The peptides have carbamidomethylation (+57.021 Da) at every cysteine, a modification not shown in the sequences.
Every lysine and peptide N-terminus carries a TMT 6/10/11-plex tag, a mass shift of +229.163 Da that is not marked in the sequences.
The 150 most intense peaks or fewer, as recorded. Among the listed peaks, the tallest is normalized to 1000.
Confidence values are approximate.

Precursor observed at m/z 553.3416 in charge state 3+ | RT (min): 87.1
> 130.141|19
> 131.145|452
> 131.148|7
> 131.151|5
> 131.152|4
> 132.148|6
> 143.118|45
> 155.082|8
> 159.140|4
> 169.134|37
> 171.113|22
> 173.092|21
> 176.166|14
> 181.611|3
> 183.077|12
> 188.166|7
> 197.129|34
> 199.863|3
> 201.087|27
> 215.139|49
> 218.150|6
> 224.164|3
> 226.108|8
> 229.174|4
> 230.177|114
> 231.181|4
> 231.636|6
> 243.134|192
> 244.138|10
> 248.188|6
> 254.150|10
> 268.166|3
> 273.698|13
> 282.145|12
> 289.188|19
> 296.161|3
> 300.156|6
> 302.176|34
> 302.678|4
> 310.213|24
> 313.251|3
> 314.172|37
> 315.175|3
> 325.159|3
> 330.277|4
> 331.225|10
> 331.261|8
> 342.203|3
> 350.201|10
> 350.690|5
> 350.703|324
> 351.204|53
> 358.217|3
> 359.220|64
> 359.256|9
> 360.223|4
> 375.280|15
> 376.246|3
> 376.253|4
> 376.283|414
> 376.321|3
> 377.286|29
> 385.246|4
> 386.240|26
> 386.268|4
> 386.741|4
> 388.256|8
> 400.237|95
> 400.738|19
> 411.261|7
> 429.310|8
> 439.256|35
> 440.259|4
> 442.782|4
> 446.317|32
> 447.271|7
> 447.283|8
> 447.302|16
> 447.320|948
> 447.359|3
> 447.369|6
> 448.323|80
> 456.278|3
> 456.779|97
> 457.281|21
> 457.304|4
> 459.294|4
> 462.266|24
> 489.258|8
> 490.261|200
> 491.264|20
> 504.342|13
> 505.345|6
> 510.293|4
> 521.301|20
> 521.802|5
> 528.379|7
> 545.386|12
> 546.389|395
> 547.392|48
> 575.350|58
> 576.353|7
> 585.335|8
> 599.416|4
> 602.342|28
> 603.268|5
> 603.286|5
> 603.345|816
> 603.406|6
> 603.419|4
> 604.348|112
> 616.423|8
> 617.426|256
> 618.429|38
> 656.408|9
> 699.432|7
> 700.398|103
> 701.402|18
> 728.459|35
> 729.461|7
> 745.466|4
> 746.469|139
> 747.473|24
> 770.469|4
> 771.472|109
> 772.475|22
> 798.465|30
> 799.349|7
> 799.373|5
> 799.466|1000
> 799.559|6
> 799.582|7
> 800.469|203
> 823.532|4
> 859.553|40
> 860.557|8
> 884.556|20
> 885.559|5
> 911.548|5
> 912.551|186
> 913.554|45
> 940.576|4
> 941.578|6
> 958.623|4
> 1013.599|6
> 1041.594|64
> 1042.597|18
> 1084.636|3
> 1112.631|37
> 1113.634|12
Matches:
  EMLPVLEAVAK (confident)
Molecular formula: C70[13C]8H134N14[15N]2O20S
Calculated monoisotopic mass: 1656.9890 Da
Mass error: +8.4 ppm
Matched intensity: 78%
Protein match: Chaperonin GroEL (groEL, P0A6F7)
Location: 232-242
Organism: Escherichia coli
Measured neutral mass: 1657.003 Da
Fragment annotation:
- reporter ion, 130.141
- reporter ion, 131.145
- reporter ion, 131.148
- reporter ion, 131.151
- int(AV-CO), 143.118
- int(PV-CO), 169.134
- int(AV), 171.113
- int(PV), 197.129
- y2++, 224.164
- y3++, 273.698
- a1, 331.225
- b1, 359.220
- y1-NH3, 359.256
- b1 13C, 360.223
- y1, 376.283
- y1 13C, 377.286
- y2-H2O, 429.310
- y2, 447.320
- y2 13C, 448.323
- a2, 462.266
- b2, 490.261
- b2 13C, 491.264
- y3-H2O, 528.379
- y3, 546.389
- y3 13C, 547.392
- a3, 575.350
- a3 13C, 576.353
- b3-H2O, 585.335
- y4-H2O, 599.416
- b3, 603.345
- b3 13C, 604.348
- y4, 617.426
- y4 13C, 618.429
- b4, 700.398
- b4 13C, 701.402
- y5-H2O, 728.459
- y5-H2O 13C, 729.461
- y5, 746.469
- y5 13C, 747.473
- a5, 771.472
- a5 13C, 772.475
- b5, 799.466
- b5 13C, 800.469
- y6, 859.553
- y6 13C, 860.557
- a6, 884.556
- a6 13C, 885.559
- b6, 912.551
- b6 13C, 913.554
- y7, 958.623
- a7, 1013.599
- b7, 1041.594
- b7 13C, 1042.597
- a8, 1084.636
- b8, 1112.631
- b8 13C, 1113.634

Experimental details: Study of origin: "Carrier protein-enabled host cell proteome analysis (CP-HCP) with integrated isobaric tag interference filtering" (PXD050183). The sample analysed here came from Escherichia coli. For digestion, trypsin was used. Fragmentation was carried out by HCD, with Orbitrap Fusion as the instrument.